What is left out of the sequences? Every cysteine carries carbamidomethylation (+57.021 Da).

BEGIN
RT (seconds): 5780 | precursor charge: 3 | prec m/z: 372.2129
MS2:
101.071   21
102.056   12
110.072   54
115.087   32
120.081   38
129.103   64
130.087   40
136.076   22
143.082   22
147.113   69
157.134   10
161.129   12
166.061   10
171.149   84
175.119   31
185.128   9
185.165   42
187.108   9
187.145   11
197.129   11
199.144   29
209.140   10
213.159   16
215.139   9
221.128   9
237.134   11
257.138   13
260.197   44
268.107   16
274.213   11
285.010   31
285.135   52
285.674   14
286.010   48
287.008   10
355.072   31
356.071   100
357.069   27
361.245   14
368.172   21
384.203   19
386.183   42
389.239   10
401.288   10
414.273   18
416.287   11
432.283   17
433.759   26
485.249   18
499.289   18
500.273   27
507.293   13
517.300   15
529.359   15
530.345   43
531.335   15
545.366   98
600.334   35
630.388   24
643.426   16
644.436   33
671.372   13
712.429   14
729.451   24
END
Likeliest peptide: TFHVLQELK
Chance of being right: 99%
Not ruled out: none
PTMs: none; Chemical formula: C52H83N13O14; Share of listed intensity explained: 37%; Backbone bonds with an ion: 8 of 8; Protein: Microtubule actin crosslinking factor 1 (MACF1, A0A8V0Z4R2); Location: 1606-1614
Peak labels:
y1 147.113
y2 260.197
y3 389.239
y4 517.300
y5 630.388
y6 729.451
y7++ 433.759
y8++ 507.293
b3 386.183
b4 485.249
y1-H2O 129.103
y1-NH3 130.087
y4-H2O 499.289
y4-NH3 500.273
y6-NH3 712.429
b3-H2O 368.172
a2 221.128
internal-FHV 384.203
immonium Q 101.071
immonium E 102.056
immonium H 110.072
immonium F 120.081

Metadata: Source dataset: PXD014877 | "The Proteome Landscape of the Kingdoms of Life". Sample conditions: organism: Gallus gallus; fraction: high-pH fraction 7. Peptides were generated by digestion with trypsin. Instrument: Q Exactive; fragmentation: HCD.